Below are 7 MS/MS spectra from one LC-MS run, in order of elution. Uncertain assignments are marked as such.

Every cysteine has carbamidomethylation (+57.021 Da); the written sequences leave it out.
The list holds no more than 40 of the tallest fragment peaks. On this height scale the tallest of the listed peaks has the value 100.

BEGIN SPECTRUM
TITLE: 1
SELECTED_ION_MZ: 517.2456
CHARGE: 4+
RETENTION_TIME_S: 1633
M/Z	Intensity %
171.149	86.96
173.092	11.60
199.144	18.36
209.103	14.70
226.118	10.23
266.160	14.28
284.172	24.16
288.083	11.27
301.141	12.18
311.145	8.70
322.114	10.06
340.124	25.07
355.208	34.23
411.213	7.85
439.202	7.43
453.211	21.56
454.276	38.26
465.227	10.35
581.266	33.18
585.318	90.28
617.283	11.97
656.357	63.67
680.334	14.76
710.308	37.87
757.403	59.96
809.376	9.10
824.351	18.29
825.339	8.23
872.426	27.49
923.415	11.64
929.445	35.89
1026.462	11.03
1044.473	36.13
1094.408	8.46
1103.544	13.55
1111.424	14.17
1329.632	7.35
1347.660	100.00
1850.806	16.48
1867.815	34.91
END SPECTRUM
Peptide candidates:
  VVSDHLQENN(+0.98)GDTAMVAHK | 95%
Annotated peaks: 284.172 (y2); 355.208 (y3); 454.276 (y4); 585.318 (y5); 656.357 (y6); 757.403 (y7); 872.426 (y8); 929.445 (y9); 465.227 (y9^2+); 1044.473 (y10); 1867.815 (y17); 199.144 (b2); 266.160 (y2-H2O); 1026.462 (y10-H2O); 1850.806 (y17-NH3); 171.149 (a2); 173.092 (internal TA); 209.103 (internal AH); 288.083 (internal N(+0.98)GD); 322.114 (internal SDH-H2O); 340.124 (internal SDH); 453.211 (internal SDHL)

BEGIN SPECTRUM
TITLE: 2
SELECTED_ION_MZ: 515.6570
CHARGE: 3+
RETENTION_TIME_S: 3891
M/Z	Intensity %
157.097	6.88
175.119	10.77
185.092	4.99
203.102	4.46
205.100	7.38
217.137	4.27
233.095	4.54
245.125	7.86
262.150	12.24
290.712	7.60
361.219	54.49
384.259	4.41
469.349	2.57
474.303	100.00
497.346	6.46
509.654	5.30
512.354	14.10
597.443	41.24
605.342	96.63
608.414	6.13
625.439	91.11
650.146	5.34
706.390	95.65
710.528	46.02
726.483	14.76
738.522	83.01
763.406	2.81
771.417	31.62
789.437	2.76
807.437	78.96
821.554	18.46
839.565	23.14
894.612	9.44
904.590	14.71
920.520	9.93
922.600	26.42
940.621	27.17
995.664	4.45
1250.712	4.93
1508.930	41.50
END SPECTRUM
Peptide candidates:
  K(+14.02)LKGAILTTMLVSR | 45%
  KLK(+14.02)GAILTTMLVSR | 45%
  something unlisted | 10%
Same sequence; the site is what is uncertain.
Annotated peaks, taking the likeliest candidate: 175.119 (y1); 262.150 (y2); 361.219 (y3); 474.303 (y4); 605.342 (y5); 706.390 (y6); 807.437 (y7); 920.520 (y8); 512.354 (b5); 625.439 (b6); 738.522 (b7); 839.565 (b8); 940.621 (b9); 245.125 (y2-NH3); 608.414 (b6-NH3); 821.554 (b8-H2O); 922.600 (b9-H2O); 597.443 (a6); 710.528 (a7); 509.654 (p-H2O^3+); 185.092 (internal TT-H2O); 203.102 (internal TT); 205.100 (internal TM-CO); 233.095 (internal TM)

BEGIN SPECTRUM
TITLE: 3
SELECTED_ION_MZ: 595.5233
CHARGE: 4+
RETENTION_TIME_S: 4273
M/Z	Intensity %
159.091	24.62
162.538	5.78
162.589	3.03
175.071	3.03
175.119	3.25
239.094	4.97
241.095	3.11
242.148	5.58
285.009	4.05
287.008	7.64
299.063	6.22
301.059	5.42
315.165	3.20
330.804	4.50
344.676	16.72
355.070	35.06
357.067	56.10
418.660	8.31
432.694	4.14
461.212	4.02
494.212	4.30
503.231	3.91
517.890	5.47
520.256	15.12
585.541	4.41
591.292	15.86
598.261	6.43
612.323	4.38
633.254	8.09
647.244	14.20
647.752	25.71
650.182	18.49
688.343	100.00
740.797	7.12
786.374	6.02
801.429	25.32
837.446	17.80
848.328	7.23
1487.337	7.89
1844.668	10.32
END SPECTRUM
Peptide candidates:
  SSESHHGGS(+79.97)PIHWVLPAGMNAK | 70%
  SSES(+79.97)HHGGSPIHWVLPAGMNAK | 15%
  something unlisted | 15%
Same sequence; the site is what is uncertain.
Annotated peaks, taking the likeliest candidate: 520.256 (y5); 591.292 (y6); 688.343 (y7); 344.676 (y7^2+); 801.429 (y8); 612.323 (y11^2+); 175.071 (b2); 647.244 (b12^2+); 315.165 (y3-NH3); 503.231 (y5-NH3); 848.328 (b9-H3PO4); 598.261 (b12-H3PO4^2+); 159.091 (imm W)

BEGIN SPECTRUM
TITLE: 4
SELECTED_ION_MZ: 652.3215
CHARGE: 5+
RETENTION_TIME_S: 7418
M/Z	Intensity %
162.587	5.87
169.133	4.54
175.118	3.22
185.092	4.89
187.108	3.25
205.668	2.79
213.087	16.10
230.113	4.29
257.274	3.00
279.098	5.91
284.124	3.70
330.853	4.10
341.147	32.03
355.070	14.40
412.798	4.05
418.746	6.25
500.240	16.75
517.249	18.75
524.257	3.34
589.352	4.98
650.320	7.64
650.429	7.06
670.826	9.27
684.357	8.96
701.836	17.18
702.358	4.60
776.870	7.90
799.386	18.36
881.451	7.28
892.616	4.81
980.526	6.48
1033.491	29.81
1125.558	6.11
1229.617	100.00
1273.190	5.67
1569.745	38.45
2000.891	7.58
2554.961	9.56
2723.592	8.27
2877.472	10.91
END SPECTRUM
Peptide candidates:
  IPHLQYEVGSYDVSVPDQPVSFDAIHGMR via the M+1 peak | 90%
Annotated peaks: 175.118 (y1); 500.240 (y4); 684.357 (y6); 799.386 (y7); 1033.491 (y9); 517.249 (y9^2+); 1229.617 (y11); 1569.745 (y14); 589.352 (b5); 881.451 (b7); 980.526 (b8); 701.836 (b12^2+); 670.826 (y12-NH3^2+); 776.870 (y14-NH3^2+); 185.092 (internal PD-CO); 187.108 (internal VS); 213.087 (internal PD); 279.098 (internal YD); 341.147 (internal PDQ)

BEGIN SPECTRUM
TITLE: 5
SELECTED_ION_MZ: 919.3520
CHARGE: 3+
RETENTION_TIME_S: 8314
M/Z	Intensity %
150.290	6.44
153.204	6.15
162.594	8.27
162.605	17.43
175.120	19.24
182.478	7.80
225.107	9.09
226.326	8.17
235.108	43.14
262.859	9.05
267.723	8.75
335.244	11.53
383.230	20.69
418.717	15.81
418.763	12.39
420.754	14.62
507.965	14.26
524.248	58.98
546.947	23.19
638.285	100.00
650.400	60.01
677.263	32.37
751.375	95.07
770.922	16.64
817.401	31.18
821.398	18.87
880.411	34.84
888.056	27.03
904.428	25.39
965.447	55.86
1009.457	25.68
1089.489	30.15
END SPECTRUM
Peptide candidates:
  DFNNWKDWEDDS(+79.97)DEELNSFDR | 90%
Annotated peaks: 175.120 (y1); 524.248 (y4); 638.285 (y5); 751.375 (y6); 880.411 (y7); 1009.457 (y8); 677.263 (b5); 235.108 (a2)

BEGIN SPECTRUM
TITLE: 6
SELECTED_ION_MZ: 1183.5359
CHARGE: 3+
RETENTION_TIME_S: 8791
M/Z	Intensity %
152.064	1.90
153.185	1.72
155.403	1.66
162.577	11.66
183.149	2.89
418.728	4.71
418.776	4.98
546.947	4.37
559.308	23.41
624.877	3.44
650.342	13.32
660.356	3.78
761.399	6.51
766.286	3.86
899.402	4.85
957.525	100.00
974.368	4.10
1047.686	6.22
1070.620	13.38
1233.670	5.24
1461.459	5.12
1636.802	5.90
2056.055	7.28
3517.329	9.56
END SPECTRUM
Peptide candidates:
  FS(+79.97)PLATDIMSHTCGSLDESADYLPVTTPSVEK | 25%
  FSPLATDIMSHTCGSLDES(+79.97)ADYLPVTTPSVEK | 10%
  FSPLATDIMSHTCGS(+79.97)LDESADYLPVTTPSVEK | 5%
  FSPLATDIMS(+79.97)HTCGSLDESADYLPVTTPSVEK | 5%
  something unlisted | 55%
Same sequence; the site is what is uncertain.
Annotated peaks, taking the likeliest candidate: 559.308 (y5); 660.356 (y6); 761.399 (y7); 957.525 (y9); 1233.670 (y11)

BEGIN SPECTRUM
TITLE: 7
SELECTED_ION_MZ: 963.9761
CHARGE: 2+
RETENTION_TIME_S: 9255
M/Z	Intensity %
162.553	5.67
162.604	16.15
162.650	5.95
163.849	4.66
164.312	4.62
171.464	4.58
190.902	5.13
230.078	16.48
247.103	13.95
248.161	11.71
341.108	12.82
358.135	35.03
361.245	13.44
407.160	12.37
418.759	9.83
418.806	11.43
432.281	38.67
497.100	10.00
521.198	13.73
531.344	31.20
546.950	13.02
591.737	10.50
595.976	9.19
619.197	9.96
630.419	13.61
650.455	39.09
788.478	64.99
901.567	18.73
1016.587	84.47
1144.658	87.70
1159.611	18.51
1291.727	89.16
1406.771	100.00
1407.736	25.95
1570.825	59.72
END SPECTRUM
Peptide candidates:
  DNQYDFQDIASVVALTK | 99%
Annotated peaks: 248.161 (y2); 361.245 (y3); 432.281 (y4); 531.344 (y5); 630.419 (y6); 788.478 (y8); 901.567 (y9); 1016.587 (y10); 1144.658 (y11); 1291.727 (y12); 230.078 (b2); 358.135 (b3); 521.198 (b4); 341.108 (b3-NH3); 619.197 (b5-NH3)

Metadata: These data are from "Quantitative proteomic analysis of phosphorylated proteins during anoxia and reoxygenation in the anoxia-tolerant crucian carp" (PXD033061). Sampled organism(s): Carassius carassius. Enzymatic digestion was performed using trypsin. Run on Q Exactive.